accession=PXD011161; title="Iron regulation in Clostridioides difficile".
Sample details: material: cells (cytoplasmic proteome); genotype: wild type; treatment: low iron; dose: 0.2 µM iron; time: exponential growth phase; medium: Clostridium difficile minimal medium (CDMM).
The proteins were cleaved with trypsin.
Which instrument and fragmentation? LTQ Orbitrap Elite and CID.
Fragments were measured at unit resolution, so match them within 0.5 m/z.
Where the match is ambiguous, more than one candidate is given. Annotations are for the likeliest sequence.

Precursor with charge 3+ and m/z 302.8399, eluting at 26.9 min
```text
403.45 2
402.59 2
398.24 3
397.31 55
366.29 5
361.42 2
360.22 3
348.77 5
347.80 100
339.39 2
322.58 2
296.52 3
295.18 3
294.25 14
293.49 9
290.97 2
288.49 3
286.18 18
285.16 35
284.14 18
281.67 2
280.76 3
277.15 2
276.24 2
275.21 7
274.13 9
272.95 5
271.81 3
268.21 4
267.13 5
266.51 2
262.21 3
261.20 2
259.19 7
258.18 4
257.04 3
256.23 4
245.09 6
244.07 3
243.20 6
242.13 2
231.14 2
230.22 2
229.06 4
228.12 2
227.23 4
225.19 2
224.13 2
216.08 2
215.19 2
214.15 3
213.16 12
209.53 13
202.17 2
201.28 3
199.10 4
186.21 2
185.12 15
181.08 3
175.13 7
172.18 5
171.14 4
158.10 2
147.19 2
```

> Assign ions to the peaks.
y1 +R at 175.13, y3²⁺ +DK at 209.53, y4²⁺ +E at 274.13, y5²⁺ +F at 347.80, y6²⁺ +V at 397.31, b2 +IV at 213.16, b3 +F at 360.22, y2-H2O at 285.16, a2 at 185.12

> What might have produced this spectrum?
IVFEDKR (strong, 95%)

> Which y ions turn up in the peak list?
y1, y3, y4, y5 and y6.

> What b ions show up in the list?
b2 and b3.